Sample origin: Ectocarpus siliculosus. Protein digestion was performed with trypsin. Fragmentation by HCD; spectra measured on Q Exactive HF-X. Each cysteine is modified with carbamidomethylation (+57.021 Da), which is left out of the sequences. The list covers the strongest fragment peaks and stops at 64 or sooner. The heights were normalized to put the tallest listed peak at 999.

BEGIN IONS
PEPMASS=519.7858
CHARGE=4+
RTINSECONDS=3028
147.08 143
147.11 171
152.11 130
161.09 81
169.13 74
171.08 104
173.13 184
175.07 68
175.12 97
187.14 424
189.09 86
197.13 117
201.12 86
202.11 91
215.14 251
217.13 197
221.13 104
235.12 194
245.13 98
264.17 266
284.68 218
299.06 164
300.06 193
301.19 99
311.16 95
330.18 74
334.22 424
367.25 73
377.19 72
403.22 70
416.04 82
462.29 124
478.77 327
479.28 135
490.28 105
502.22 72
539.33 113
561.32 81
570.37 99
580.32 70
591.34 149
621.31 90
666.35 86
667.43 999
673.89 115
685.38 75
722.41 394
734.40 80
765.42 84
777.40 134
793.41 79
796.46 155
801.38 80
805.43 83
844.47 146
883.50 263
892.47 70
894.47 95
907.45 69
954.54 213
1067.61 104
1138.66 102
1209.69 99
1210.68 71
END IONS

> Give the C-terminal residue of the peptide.
That is lysine (K).

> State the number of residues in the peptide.
Peptide length = 20 residues.

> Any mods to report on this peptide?
None to report.

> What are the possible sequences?
LTSSPFPHAALASEPLRPGK
Probability: 0.99
Alternative assignments: -

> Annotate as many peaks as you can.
{"667.43": "y6", "334.22": "y6^2", "187.14": "a2", "722.41": "y14^2", "883.50": "y8", "215.14": "b2", "954.54": "y9", "217.13": "internal-PF-CO", "235.12": "internal-PH", "147.11": "y1", "796.46": "y7", "844.47": "y16^2", "147.08": "internal-SS-CO", "197.13": "b2-H2O", "673.89": "y13^2", "490.28": "internal-PHAAL", "171.08": "internal-TS-H2O", "1067.61": "y10", "1138.66": "y11", "570.37": "y5", "1209.69": "y12", "301.19": "y3", "245.13": "internal-PF", "621.31": "internal-PFPHAA", "189.09": "internal-TS", "161.09": "internal-TS-CO", "561.32": "y11-NH3^2", "367.25": "internal-PLR", "377.19": "internal-PHAA", "175.07": "internal-SS"}

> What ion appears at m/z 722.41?
The peak at m/z 722.41 belongs to y14^2, i.e. the last 14 residues (PHAALASEPLRPGK), charge 2+.

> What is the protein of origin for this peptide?
Uncharacterized protein (Esi_0016_0019, D7FLH0), residues 136 to 155.